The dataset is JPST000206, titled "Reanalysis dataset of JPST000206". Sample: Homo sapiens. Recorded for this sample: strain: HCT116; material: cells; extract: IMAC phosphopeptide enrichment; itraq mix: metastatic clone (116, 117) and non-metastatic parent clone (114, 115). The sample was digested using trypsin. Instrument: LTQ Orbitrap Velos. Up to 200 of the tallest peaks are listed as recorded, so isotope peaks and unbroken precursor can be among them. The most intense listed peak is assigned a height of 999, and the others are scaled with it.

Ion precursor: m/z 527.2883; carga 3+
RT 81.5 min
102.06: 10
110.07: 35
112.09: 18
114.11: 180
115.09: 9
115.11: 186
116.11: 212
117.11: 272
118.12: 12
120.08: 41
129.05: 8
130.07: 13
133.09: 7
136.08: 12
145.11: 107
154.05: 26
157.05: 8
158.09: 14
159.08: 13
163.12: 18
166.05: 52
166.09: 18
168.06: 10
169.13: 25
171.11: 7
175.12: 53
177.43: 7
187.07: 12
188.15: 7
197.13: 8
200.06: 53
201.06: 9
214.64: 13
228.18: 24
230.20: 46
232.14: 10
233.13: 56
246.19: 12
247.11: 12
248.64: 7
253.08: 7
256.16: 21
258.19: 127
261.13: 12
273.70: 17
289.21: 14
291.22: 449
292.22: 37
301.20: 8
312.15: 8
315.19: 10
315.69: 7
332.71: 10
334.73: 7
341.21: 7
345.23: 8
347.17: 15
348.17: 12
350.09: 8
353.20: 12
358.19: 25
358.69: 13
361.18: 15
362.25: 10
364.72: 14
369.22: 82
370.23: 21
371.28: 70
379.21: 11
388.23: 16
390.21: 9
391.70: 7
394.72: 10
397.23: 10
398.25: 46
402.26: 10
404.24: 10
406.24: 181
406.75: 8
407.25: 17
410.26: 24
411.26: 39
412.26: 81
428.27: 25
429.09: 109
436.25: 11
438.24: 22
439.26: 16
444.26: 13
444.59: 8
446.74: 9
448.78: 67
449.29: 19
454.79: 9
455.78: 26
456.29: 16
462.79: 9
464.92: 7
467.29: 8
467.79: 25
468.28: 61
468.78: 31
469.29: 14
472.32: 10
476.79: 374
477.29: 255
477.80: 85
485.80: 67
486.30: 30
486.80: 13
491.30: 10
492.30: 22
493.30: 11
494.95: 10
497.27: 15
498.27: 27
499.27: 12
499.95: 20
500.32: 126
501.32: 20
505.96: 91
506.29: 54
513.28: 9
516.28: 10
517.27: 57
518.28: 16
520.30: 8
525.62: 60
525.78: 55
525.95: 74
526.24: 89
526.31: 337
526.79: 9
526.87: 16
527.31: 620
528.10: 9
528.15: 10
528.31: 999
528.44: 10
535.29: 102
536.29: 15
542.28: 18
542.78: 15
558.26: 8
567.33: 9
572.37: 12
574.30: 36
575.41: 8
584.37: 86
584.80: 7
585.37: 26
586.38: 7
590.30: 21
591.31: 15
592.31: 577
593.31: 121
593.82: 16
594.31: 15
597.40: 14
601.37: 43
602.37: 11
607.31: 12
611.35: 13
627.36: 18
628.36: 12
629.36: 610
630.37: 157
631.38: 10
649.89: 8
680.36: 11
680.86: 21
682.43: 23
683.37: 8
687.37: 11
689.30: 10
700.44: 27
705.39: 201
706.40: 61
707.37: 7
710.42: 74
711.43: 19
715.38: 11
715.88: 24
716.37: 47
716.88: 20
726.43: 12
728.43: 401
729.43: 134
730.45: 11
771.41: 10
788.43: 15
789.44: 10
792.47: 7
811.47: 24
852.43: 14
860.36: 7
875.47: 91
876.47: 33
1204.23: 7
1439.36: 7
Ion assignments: 291.22 y1, 406.24 y2, 535.29 y3, 592.31 y4, 705.39 y5, 353.20 y5^2, 852.43 y6, 258.19 b1, 371.28 b2, 500.32 b3, 629.36 b4, 728.43 b5, 875.47 b6, 388.23 y2-18, 517.27 y3-18, 574.30 y4-18, 788.43 y6-64, 611.35 b4-18, 710.42 b5-18, 811.47 b6-64, 230.20 a1, 472.32 a3, 601.37 a4, 700.44 a5, 505.96 parent-64^3, 159.08 internal GE-28, 171.11 internal IG, 187.07 internal GE, 233.13 internal M[Oxidation]I-28, 247.11 internal VM[Oxidation], 261.13 internal M[Oxidation]I, 102.06 imm(E), 145.11 intact tag, 114.11 reporter ion, 115.11 reporter ion, 116.11 reporter ion, 117.11 reporter ion, 118.12 reporter ion isotope, 292.22 y1 isotope, 407.25 y2 isotope, 501.32 b3 isotope, 506.29 parent-64^3 isotope, 518.28 y3-18 isotope, 536.29 y3 isotope, 593.31 y4 isotope, 594.31 y4 2nd isotope, 602.37 a4 isotope, 630.37 b4 isotope, 631.38 b4 2nd isotope, 706.40 y5 isotope, 711.43 b5-18 isotope, 729.43 b5 isotope, 730.45 b5 2nd isotope, 876.47 b6 isotope
Peptide candidates:
#1 [iTRAQ4plex]-LIEEVM[Oxidation]IGEDK[iTRAQ4plex] - 0.99
Chemical formula: C63[13C]6H118N14[15N]2O23S
Share of listed intensity explained: 49%
Backbone bonds with an ion: 10 of 10
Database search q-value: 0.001
Protein's organism: Homo sapiens
Observed mass: 1578.843 Da